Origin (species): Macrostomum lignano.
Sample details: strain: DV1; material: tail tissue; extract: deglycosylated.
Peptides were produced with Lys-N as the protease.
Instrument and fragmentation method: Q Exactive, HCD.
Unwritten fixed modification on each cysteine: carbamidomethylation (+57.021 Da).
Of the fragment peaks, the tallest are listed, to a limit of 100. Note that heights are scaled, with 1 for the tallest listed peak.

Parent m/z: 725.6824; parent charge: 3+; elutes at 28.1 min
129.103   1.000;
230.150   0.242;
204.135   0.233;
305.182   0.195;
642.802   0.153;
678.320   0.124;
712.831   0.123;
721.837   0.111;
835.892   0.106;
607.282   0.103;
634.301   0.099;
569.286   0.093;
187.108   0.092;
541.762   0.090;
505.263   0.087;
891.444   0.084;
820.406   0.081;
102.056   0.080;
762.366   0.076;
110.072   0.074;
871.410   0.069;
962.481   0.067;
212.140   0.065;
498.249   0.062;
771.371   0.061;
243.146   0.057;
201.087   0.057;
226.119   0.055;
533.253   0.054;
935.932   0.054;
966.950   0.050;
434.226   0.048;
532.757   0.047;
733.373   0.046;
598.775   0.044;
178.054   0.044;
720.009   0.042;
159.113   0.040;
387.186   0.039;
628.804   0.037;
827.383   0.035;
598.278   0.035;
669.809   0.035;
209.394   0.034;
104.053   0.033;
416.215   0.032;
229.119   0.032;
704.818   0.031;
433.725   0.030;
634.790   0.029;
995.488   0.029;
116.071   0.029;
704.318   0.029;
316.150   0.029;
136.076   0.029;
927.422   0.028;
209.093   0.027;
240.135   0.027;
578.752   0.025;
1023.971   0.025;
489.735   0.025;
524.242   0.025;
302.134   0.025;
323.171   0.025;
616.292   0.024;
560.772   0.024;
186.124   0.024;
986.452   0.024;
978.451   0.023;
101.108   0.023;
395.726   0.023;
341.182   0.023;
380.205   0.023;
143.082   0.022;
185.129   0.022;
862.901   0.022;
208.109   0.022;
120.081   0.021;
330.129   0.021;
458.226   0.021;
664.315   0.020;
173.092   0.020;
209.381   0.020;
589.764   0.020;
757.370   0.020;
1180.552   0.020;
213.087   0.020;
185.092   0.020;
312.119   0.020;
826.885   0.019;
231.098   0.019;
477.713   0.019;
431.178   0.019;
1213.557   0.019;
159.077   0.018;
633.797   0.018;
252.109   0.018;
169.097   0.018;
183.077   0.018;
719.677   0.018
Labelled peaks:
ion	m/z
y(2)	204.14
y(3)	305.18
y(4)	434.23
y(5)	505.26
y(6)	634.30
y(7)	733.37
y(8)	820.41
y(9)	891.44
y(10)	962.48
y(12)	1180.55
y(18)^2	966.95
y(19)^2	1023.97
b(2)	243.15
b(3)	380.21
b(7)^2	433.73
b(8)	995.49
b(8)^2	498.25
b(9)^2	541.76
b(10)	1213.56
b(10)^2	607.28
b(11)^2	642.80
b(12)^2	678.32
b(13)^2	721.84
b(14)^2	771.37
b(15)^2	835.89
b(16)^2	871.41
b(17)^2	935.93
b(18)^2	986.45
y(2)-H2O	186.12
y(2)-NH3	187.11
y(4)-H2O	416.22
y(6)-H2O	616.29
b(2)-NH3	226.12
b(8)-NH3	978.45
b(8)-NH3^2	489.74
b(9)-H2O^2	532.76
b(9)-NH3^2	533.25
b(10)-H2O^2	598.28
b(10)-NH3^2	598.78
b(11)-H2O^2	633.80
b(12)-NH3^2	669.81
b(13)-H2O^2	712.83
b(14)-H2O^2	762.37
b(15)-H2O^2	826.89
b(15)-NH3^2	827.38
b(16)-NH3^2	862.90
b(17)-NH3^2	927.42
a(1)	101.11
parent-H2O^3	719.68
parent-NH3^3	720.01
int. AA	143.08
int. AS	159.08
int. EA-CO	173.09
int. EA-H2O	183.08
int. EA	201.09
int. TK-H2O	212.14
int. ET-H2O	213.09
int. VE	229.12
int. TK	230.15
int. ET	231.10
int. NH	252.11
int. AET	302.13
int. EAE-H2O	312.12
int. SVE	316.15
int. EAE	330.13
int. ASVE	387.19
int. EAET	431.18
imm. E	102.06
imm. M	104.05
imm. H	110.07
Ranked matches:
  KNHQRAMESMAASVEAETKG	99%
Mods: none; Formula: C87H147N29O32S2; Theoretical neutral mass: 2174.0208 Da; Error: +2.1 ppm; Explained intensity: 68%; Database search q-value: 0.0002; Order not fixed by the main ion series: Q4-M7, K19-G20